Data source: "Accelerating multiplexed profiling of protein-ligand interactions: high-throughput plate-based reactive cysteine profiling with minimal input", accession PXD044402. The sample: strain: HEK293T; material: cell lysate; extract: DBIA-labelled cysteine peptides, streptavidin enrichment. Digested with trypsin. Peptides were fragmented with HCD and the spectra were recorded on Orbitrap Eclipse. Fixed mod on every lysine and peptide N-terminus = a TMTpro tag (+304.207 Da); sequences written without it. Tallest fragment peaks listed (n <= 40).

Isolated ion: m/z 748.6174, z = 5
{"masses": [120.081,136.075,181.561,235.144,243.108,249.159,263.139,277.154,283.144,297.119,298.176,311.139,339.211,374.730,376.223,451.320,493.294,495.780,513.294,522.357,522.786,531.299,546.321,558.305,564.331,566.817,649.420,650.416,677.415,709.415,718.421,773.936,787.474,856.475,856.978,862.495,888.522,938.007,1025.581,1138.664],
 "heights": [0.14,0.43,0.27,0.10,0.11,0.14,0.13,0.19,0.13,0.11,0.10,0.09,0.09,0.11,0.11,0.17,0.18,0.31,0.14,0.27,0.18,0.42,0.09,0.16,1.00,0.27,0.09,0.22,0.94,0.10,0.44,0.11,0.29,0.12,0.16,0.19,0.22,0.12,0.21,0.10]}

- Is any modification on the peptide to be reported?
  No modifications to list.

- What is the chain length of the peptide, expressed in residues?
  It contains 28 residues.

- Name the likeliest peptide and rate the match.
  STALANQAAMLYVILYFEPSILHTHQAK (almost certain)

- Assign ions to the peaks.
  y1 (451.320), y2 (522.357), y3 (650.416), y4 (787.474), y5 (888.522), y6 (1025.581), y6++ (513.294), y7 (1138.664), y10++ (718.421), y12++ (856.475), y13++ (938.007), b2 (493.294), b3 (564.331), b4 (677.415), b6 (862.495), y10-H2O++ (709.415), y11-H2O++ (773.936), b3-H2O (546.321), a4 (649.420), int YV-CO (235.144), int NQ (243.108), int LY-CO (249.159), int YV (263.139), int LY (277.154), int YF-CO (283.144), int PSI (298.176), int YF (311.139), int LYV (376.223), immonium F (120.081), immonium Y (136.075), y12++ M+1 (856.978)

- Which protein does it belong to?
  WASH complex subunit 5 (WASHC5, Q12768), residues 248 to 275.

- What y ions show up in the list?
  y1, y2, y3, y4, y5, y6, y7, y10, y12 and y13.

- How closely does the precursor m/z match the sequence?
  Computed m/z 748.6166, giving +1.1 ppm error.

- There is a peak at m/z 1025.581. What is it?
  The peak at m/z 1025.581 is assigned to y6, which represents the last 6 residues (HTHQAK), charge 1+.